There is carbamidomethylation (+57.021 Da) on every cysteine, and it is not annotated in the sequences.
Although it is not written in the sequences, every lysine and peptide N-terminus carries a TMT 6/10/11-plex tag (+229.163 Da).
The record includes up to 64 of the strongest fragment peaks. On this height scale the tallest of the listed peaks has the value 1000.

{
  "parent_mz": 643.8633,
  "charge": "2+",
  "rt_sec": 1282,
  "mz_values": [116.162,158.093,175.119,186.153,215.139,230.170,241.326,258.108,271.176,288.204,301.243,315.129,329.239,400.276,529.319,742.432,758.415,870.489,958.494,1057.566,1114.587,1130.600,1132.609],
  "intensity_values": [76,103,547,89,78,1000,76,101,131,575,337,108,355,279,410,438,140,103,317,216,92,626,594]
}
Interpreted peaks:
175.12  y1
288.20  y2
758.42  y6
958.49  y8
329.24  b1
400.28  b2
529.32  b3
742.43  b5
870.49  b6
158.09  y1-NH3
271.18  y2-NH3
301.24  a1
258.11  internal-QE
315.13  internal-AEN
230.17  intact tag
Likeliest peptide: VAENVQELR [confident, 99%]
Modified residues: only the fixed ones
Chemical formula: C52[13C]4H96N15[15N]O18
Precursor error: -5.6 ppm
Intensity explained: 73%
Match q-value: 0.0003
Protein: Apolipoprotein A-Ib (apoa1b, A0A0R4IKF0)
Organism: Danio rerio
Neutral mass: 1285.712 Da
Stretches of unproven order: N4-V5

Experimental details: Sample: Danio rerio. Recorded for this sample: material: liver; time: 21 days exposure. Digest: trypsin. Instrument for these spectra: Q Exactive.